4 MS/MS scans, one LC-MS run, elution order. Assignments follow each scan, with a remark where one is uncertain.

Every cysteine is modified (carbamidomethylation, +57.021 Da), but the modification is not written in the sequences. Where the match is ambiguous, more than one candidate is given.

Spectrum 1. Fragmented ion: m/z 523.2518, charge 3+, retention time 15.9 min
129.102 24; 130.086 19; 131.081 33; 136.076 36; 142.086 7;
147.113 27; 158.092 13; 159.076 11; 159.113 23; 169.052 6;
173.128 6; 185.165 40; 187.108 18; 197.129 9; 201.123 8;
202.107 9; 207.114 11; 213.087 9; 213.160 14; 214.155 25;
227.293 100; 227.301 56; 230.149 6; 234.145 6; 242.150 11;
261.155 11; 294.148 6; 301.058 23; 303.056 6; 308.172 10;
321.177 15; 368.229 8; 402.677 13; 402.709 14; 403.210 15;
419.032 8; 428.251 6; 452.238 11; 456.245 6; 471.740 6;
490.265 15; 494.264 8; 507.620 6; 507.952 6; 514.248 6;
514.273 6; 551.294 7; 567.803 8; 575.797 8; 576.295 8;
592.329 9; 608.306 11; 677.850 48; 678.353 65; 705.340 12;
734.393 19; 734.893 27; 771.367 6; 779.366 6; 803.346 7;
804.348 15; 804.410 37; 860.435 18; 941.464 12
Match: SAGIHETTYNSIM[Oxidation]K
Est. probability: 0.90
Formula: C66H106N18O24S
Error: -0.8 ppm
Intensity explained: 20%
Bonds covered: 6 of 13
Specificity: one end was not made by the enzyme
Residues whose order the peaks leave open: S1-A2, G3-T8, S11-I12
Matched peaks:
| m/z | ion |
|---|---|
| 129.102 | y1-H2O |
| 130.086 | y1-NH3 |
| 131.081 | a2 |
| 136.076 | imm(Y) |
| 147.113 | y1 |
| 159.076 | b2 |
| 230.149 | y2-CH4SO |
| 294.148 | y2 |
| 494.264 | y4 |
| 608.306 | y5 |
| 705.340 | y12^2 |
| 771.367 | y6 |
| 779.366 | b8-H2O |

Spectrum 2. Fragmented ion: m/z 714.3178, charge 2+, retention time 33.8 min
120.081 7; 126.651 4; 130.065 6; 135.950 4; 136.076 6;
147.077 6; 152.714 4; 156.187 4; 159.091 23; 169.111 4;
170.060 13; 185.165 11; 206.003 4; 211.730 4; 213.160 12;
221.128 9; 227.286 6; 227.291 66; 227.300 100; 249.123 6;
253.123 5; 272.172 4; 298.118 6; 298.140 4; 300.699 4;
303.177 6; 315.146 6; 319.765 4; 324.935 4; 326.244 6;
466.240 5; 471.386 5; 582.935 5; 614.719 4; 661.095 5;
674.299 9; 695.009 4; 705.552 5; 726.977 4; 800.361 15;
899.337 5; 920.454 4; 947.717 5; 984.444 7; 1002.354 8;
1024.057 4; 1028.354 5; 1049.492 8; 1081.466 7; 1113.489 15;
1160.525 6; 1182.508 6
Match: WQEEM[Oxidation]ELYRQ
Est. probability: 0.75
Other contenders: anything else 0.25
Matched peaks:
| m/z | ion |
|---|---|
| 136.076 | imm(Y) |
| 147.077 | y1 |
| 159.091 | imm(W) |
| 298.118 | b2-NH3 |
| 303.177 | y2 |
| 315.146 | b2 |
| 466.240 | y3 |
| 984.444 | y7 |
| 1049.492 | y8-CH4SO |
| 1113.489 | y8 |

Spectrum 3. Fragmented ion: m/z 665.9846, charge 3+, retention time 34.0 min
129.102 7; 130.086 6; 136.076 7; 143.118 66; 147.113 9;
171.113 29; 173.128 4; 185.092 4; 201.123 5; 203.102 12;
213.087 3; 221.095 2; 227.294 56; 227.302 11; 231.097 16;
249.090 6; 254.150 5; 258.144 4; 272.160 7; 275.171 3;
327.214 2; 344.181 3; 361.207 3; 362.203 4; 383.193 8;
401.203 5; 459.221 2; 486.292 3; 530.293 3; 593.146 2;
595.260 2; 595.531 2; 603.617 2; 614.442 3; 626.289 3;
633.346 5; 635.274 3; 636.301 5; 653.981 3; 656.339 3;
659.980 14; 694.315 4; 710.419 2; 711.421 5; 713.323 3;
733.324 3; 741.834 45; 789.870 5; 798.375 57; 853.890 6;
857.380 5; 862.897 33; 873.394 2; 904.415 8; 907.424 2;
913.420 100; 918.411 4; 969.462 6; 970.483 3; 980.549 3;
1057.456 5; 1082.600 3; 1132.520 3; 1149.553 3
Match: AVTELGRPDAEYW[Dioxidation]NSQK
Est. probability: 0.90
Formula: C86H130N24O31
Error: -0.7 ppm
Intensity explained: 77%
Bonds covered: 12 of 16
Residues whose order the peaks leave open: A1-V2, P8-D9, A10-E11, W13-N14
Matched peaks:
| m/z | ion |
|---|---|
| 129.102 | y1-H2O |
| 130.086 | y1-NH3 |
| 136.076 | imm(Y) |
| 143.118 | a2 |
| 147.113 | y1 |
| 171.113 | b2 |
| 173.128 | VT-CO internal |
| 185.092 | PD-CO internal |
| 201.123 | VT internal |
| 203.102 | TE-CO internal |
| 213.087 | PD internal |
| 231.097 | TE internal |
| 254.150 | b3-H2O |
| 258.144 | y2-NH3 |
| 272.160 | b3 |
| 275.171 | y2 |
| 327.214 | LGR internal |
| 344.181 | TEL internal |
| 362.203 | y3 |
| 383.193 | b4-H2O |
| 401.203 | b4 |
| 459.221 | y4-NH3 |
| 635.274 | y10^2 |
| 659.980 | precursor-H2O^3 |
| 694.315 | y5 |
| 713.323 | y11^2 |
| 733.324 | y12-NH3^2 |
| 741.834 | y12^2 |
| 789.870 | y13-NH3^2 |
| 798.375 | y13^2 |
| 853.890 | y14-H2O^2 |
| 857.380 | y6 |
| 862.897 | y14^2 |
| 904.415 | y15-H2O^2 |
| 913.420 | y15^2 |
| 1057.456 | y8 |

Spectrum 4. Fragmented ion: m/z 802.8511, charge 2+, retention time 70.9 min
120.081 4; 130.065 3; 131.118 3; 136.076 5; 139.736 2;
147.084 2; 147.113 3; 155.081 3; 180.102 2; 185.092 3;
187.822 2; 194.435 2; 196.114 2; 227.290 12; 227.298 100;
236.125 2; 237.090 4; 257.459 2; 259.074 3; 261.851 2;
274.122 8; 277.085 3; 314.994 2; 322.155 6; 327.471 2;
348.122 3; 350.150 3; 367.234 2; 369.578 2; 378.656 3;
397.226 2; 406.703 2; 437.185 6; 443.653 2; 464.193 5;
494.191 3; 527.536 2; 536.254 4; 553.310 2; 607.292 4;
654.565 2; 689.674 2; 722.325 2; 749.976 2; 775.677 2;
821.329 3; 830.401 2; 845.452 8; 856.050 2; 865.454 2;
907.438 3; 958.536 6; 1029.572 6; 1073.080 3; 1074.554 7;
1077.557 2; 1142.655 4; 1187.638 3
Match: LCYVALDFEQEM[Oxidation]A
Est. probability: 0.85
Other contenders: anything else 0.15
Formula: C70H105N15O24S2
Error: -1.4 ppm
Intensity explained: 15%
Bonds covered: 6 of 12
Specificity: one end was not made by the enzyme
Residues whose order the peaks leave open: L1-C2, L6-E9, Q10-E11, M12-A13
Matched peaks:
| m/z | ion |
|---|---|
| 120.081 | imm(F) |
| 136.076 | imm(Y) |
| 237.090 | y2 |
| 274.122 | b2 |
| 348.122 | y3-H2O |
| 437.185 | b3 |
| 494.191 | y4 |
| 536.254 | b4 |
| 607.292 | b5 |
| 821.329 | y7-CH4SO |

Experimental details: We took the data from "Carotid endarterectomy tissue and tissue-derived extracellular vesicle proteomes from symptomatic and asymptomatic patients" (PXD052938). Origin (species): Homo sapiens. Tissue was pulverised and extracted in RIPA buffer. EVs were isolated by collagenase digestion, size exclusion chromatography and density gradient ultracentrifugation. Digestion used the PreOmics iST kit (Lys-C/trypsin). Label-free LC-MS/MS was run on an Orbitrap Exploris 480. Proteolytic enzyme: trypsin. Fragmentation was carried out by HCD, with Orbitrap Exploris 480 as the instrument.